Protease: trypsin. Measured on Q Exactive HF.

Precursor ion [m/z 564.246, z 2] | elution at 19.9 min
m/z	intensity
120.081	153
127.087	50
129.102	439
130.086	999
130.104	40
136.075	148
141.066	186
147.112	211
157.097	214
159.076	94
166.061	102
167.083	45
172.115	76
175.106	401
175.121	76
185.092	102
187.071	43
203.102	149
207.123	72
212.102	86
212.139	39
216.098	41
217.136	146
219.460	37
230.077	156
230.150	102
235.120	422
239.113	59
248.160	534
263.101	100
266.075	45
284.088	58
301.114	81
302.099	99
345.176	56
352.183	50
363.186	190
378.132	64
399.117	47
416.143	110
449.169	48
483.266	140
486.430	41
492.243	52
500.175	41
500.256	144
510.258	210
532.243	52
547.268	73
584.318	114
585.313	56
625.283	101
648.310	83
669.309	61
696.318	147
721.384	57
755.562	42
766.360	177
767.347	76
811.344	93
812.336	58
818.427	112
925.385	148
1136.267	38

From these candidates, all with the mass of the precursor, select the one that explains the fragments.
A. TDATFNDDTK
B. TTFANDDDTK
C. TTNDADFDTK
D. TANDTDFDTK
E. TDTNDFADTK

C (TTNDADFDTK). Series b and y, matched ions: 3 for A, 5 for B, 9 for C, 5 for D and 4 for E.

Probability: 99%
Ions assigned:
  120.081 F immonium
  129.102 y1-H2O
  130.086 y1-NH3
  130.104 y1-H2O M+1
  147.112 y1
  159.076 int(DA-CO)
  175.106 a2
  185.092 b2-H2O
  187.071 int(DA)
  203.102 b2
  216.098 int(TN)
  230.077 int(ND)
  230.150 y2-H2O
  248.160 y2
  263.101 int(DF)
  301.114 int(NDA)
  302.099 int(DAD)
  345.176 y3-H2O
  363.186 y3
  416.143 int(NDAD)
  449.169 int(DADF)
  492.243 y4-H2O
  510.258 y4
  625.283 y5
  696.318 y6
  811.344 y7
  925.385 y8